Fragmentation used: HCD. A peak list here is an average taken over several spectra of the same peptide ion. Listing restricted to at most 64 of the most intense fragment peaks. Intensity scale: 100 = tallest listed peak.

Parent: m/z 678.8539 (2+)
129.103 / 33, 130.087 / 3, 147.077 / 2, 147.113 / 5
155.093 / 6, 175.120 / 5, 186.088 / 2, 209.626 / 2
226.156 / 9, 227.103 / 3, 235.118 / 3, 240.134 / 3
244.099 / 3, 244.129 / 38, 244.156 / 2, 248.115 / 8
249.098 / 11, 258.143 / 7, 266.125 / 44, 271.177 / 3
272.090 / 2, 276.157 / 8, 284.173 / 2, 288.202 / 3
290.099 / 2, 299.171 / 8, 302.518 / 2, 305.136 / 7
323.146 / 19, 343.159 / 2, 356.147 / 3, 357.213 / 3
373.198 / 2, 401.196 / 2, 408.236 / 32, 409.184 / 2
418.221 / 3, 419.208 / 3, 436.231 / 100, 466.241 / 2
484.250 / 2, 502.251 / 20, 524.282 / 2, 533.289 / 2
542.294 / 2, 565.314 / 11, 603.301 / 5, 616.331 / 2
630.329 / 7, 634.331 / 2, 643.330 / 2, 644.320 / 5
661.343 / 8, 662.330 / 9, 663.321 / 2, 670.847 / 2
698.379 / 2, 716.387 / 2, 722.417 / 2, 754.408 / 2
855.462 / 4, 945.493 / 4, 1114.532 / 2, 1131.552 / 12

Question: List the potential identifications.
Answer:
1) PKGETQLTPEEK (confidence 99%)

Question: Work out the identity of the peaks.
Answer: y1 (147.113); y2 (276.157); y4 (502.251); y5 (603.301); y6 (716.387); y8 (945.493); y10 (1131.552); y11++ (630.329); b2 (226.156); b7 (754.408); b8 (855.462); y1-H2O (129.103); y1-NH3 (130.087); y2-H2O (258.143); y6-H2O (698.379); y10-NH3 (1114.532)

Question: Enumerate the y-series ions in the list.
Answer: y1, y2, y4, y5, y6, y8, y10 and y11.

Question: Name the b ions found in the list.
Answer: b2, b7 and b8.